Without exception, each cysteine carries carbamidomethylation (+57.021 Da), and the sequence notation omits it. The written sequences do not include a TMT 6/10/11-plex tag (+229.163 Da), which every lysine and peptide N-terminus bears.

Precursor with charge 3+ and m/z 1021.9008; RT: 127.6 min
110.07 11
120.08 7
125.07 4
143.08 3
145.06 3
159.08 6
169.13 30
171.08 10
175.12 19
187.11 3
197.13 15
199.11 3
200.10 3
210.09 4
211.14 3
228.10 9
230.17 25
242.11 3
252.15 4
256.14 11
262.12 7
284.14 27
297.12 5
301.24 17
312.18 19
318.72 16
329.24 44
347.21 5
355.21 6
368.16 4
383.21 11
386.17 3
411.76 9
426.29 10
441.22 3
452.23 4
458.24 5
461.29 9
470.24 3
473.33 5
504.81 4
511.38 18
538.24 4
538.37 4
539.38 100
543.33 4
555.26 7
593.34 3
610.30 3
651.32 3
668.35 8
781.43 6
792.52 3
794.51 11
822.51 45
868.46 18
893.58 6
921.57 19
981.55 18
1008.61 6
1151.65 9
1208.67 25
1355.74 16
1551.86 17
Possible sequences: {"VPIPWVSGTSASTPVFGGILSLINEHR": "confident"}
Mods: only the fixed ones | Explained intensity: 83% | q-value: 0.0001 | Order not shown by the fragments: P4-W5, G8-T13, P14-V15, G18-I19
Explained peaks: 175.12 y1, 312.18 y2, 441.22 y3, 555.26 y4, 668.35 y5, 781.43 y6, 868.46 y7, 981.55 y8, 1151.65 y10, 1208.67 y11, 1355.74 y12, 1551.86 y14, 329.24 b1, 426.29 b2, 539.38 b3, 822.51 b5, 921.57 b6, 1008.61 b7, 538.24 y4-NH3, 651.32 y5-NH3, 301.24 a1, 511.38 a3, 794.51 a5, 893.58 a6, 145.06 int SG, 159.08 int GT, 169.13 int PV-CO, 187.11 int VS, 197.13 int PV, 199.11 int TP, 211.14 int PI, 256.14 int PW-CO, 262.12 int FGG, 284.14 int PW, 383.21 int PWV, 458.24 int PVFGG, 470.24 int PWVS, 593.34 int PIPWV, 110.07 imm(H), 120.08 imm(F), 230.17 intact tag

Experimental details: Species sampled: Homo sapiens. Conditions of this sample: run type: fraction series; material: cells; fraction: 8. The digest was prepared with trypsin. Fragment spectra were generated by HCD and measured on Q Exactive HF.